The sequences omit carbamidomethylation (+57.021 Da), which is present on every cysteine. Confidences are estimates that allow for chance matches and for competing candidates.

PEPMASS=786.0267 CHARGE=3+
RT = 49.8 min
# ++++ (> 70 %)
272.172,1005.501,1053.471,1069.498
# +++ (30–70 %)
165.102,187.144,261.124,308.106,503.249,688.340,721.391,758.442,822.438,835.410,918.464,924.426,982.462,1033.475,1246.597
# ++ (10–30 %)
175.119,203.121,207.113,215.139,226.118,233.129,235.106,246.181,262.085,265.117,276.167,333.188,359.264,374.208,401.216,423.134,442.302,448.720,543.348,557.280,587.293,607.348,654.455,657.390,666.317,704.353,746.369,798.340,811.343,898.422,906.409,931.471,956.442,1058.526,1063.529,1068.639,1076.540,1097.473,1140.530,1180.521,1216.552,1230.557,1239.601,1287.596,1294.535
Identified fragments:
246.181  y2
359.264  y3
607.348  y5
721.391  y6
822.438  y7
982.462  y8
1069.498  y9
1140.530  y10
308.106  b2
423.134  b3
811.343  b6
924.426  b7
1053.471  b8
442.302  y4-CH4SO
543.348  y5-CH4SO
657.390  y6-CH4SO
758.442  y7-CH4SO
1005.501  y9-CH4SO
1076.540  y10-CH4SO
1239.601  y11-CH4SO
906.409  b7-H2O
374.208  PYL internal
503.249  PYLE internal
666.317  PYLEY internal
Peptide candidates:
  FCDKPYLEYASCTNTM[+15.9949]IVK: 99%
Modifications: oxidation on M16 | Formula: C103H158N24O33S3 | Intensity explained: 45% | Protein match: CUB domain-containing protein (JEQ12_011725, A0A836CSK9) | Position in protein: 214-232 | Observed mass: 2355.058 Da

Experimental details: Derived from Ovis aries. Label-free shotgun proteomics of sperm from tropically adapted hair rams classified as high or low semen freezability based on the loss of post-thaw motility. Each ram contributed two pooled sperm samples, from odd- and even-numbered collection days, each run in technical duplicate. The aim was to find proteins linked to sperm cryotolerance. Digestion: trypsin. The data come from Q Exactive Plus.